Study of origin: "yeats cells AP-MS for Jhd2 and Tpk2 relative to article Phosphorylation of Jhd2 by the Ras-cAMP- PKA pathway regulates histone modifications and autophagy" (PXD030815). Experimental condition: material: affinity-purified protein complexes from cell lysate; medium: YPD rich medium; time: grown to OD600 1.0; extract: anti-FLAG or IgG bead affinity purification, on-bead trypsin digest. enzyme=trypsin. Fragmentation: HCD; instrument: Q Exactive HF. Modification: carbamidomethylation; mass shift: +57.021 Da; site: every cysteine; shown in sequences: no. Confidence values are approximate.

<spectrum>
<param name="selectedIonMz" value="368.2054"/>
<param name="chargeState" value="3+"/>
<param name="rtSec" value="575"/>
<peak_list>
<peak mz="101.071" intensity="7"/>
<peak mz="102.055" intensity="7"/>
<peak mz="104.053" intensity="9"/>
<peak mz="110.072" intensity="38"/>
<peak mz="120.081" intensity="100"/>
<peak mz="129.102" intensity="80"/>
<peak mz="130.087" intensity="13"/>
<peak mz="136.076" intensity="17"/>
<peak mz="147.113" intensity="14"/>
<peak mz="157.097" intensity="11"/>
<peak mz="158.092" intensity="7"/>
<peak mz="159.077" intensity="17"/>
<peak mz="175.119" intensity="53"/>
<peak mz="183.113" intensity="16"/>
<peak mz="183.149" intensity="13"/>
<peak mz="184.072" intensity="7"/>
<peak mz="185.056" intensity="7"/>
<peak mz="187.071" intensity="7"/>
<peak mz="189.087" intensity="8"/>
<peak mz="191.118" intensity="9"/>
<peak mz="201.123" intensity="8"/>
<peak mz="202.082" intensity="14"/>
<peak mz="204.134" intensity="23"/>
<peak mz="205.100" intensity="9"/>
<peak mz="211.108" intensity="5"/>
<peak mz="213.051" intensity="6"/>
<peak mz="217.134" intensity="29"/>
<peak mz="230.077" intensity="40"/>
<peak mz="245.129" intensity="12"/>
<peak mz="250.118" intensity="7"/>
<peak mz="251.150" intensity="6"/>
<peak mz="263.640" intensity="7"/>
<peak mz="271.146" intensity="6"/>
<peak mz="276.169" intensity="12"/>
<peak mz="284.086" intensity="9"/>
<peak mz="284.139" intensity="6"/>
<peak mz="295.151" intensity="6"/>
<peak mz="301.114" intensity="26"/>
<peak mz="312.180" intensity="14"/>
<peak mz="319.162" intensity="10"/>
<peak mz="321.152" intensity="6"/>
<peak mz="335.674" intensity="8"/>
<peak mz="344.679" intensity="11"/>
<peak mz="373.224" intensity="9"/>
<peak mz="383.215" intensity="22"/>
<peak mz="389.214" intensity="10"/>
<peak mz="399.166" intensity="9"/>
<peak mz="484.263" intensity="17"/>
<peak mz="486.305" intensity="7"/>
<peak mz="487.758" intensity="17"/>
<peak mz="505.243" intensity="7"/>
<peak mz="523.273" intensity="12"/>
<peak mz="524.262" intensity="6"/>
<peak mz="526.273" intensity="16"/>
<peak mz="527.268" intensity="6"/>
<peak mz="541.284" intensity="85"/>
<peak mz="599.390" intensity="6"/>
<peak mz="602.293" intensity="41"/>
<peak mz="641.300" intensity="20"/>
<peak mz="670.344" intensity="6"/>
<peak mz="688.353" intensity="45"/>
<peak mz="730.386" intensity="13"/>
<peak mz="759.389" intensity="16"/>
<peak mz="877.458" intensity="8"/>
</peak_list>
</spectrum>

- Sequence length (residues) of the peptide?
  Number of residues: 9.

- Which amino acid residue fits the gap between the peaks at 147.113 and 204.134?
  Delta = 57.021; match: glycine (G) (residue mass 57.021).

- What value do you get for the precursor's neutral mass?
  The expression (m/z − 1.00728) × 3 evaluates to 1101.594 Da.

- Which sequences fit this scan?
  KPFKPWDGK 0.99

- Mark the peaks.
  {"147.11": "y1", "204.13": "y2", "319.16": "y3", "505.24": "y4", "602.29": "y5", "730.39": "y6", "877.46": "y7", "487.76": "y8^2", "373.22": "b3", "129.10": "y1-H2O", "130.09": "y1-NH3", "399.17": "int. PWD", "120.08": "F immonium"}

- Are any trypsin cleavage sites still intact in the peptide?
  It has none.